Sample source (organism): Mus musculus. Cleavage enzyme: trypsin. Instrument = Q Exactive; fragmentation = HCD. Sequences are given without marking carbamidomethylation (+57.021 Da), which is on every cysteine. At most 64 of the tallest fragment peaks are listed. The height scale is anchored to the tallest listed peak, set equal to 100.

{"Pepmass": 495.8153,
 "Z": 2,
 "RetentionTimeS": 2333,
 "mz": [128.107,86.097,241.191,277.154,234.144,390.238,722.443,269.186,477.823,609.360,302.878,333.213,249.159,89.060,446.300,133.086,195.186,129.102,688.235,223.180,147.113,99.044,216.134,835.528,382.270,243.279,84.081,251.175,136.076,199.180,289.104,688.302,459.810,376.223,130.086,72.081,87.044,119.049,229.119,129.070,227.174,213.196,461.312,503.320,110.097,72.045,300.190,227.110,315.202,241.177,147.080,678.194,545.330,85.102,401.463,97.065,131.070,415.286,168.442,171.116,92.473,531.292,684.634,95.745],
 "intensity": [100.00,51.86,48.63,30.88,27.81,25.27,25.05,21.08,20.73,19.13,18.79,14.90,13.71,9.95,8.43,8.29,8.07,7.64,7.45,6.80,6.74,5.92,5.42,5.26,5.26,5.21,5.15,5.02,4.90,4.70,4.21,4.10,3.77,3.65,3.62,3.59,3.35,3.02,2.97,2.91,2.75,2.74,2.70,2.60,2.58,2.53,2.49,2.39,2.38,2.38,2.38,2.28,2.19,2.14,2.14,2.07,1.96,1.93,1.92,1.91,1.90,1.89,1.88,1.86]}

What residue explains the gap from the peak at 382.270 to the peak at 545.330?
Delta = 163.060; match: tyrosine (Y) (residue mass 163.063).

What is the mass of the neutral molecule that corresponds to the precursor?
989.616 Da. Working: subtract the proton mass 1.00728 from the m/z, then multiply by 2.

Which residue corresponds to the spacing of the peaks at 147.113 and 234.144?
The observed gap, 87.031, agrees with the residue mass of serine (S), 87.032.

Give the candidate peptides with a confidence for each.
* [Acetyl]-LLIYLVSK 90%

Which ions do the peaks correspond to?
72.081 -> Imm-V, 84.081 -> Imm-K-NH3, 86.097 -> Imm-L/I, 128.107 -> a1, 129.102 -> y1-H2O, 130.086 -> y1-NH3, 136.076 -> Imm-Y, 147.113 -> y1, 199.180 -> int. LI-CO, 216.134 -> y2-H2O, 227.174 -> int. LI, 234.144 -> y2, 241.191 -> a2, 249.159 -> int. IY-CO, 251.175 -> b2-H2O, 269.186 -> b2, 277.154 -> int. IY, 300.190 -> int. LVS, 315.202 -> y3-H2O, 333.213 -> y3, 376.223 -> int. YLV, 382.270 -> b3, 390.238 -> int. LIY, 446.300 -> y4, 503.320 -> int. LIYL, 545.330 -> b4, 609.360 -> y5, 722.443 -> y6, 835.528 -> y7

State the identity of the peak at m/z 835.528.
m/z 835.528 = y7; the last 7 residues (LIYLVSK), charge 1+.